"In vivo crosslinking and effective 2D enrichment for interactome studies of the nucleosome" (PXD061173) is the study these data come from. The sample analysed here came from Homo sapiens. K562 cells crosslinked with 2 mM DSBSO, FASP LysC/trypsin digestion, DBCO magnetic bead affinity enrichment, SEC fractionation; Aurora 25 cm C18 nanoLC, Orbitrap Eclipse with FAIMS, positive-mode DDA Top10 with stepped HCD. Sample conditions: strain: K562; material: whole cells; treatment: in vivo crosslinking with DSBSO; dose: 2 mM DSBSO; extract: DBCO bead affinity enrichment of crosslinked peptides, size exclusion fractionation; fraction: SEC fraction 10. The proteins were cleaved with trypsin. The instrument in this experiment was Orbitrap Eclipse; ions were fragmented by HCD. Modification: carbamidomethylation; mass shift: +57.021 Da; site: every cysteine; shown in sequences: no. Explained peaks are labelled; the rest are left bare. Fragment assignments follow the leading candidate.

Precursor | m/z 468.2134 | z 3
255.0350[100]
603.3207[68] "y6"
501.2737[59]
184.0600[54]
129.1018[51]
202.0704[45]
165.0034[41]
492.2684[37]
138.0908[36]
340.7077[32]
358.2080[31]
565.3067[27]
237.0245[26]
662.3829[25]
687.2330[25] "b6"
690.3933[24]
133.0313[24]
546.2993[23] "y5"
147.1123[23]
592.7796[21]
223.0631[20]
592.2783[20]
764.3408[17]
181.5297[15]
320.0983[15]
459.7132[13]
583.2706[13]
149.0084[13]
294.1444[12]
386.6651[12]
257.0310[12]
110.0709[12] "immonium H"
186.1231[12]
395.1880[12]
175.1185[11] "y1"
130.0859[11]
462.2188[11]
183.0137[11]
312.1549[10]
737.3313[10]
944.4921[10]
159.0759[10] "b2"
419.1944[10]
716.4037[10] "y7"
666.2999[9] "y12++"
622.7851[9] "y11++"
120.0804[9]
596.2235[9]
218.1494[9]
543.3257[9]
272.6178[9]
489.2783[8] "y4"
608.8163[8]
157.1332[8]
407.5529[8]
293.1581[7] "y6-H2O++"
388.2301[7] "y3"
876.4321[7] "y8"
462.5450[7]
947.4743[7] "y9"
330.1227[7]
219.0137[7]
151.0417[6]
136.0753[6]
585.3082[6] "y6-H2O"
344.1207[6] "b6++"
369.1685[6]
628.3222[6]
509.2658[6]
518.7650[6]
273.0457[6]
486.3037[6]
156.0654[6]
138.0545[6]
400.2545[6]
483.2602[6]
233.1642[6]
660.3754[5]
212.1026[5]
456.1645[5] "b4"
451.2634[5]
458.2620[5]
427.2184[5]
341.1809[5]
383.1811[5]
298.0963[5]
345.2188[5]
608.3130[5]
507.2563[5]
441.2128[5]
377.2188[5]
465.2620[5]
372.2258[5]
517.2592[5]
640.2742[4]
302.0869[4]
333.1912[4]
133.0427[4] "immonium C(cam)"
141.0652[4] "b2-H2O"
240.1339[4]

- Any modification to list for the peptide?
  None.

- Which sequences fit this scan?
  ASCHACIGGTNVR
Conf.: 99%

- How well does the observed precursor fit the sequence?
  Taking 468.2153 as the calculated m/z, the error equals -4.1 ppm.

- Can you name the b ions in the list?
  b2, b4 and b6.

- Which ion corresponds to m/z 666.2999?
  You are looking at y12++ at m/z 666.2999, which corresponds to the last 12 residues (SCHACIGGTNVR), charge 2+.